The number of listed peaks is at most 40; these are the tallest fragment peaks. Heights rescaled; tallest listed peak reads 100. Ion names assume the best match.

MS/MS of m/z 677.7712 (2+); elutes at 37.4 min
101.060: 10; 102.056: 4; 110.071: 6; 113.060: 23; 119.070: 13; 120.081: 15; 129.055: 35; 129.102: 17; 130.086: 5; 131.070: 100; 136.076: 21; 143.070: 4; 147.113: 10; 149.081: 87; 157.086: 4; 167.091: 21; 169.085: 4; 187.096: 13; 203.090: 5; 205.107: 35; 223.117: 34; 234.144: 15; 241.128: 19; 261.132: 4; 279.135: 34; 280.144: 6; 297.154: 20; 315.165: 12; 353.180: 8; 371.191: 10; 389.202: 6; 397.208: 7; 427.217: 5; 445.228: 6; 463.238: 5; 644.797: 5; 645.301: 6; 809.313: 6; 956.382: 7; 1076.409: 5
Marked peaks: no assignments
Call: no reliable match

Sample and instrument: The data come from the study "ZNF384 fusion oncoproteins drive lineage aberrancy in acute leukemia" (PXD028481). Sample source (organism): Homo sapiens. Digested with trypsin. Acquired on Q Exactive with HCD.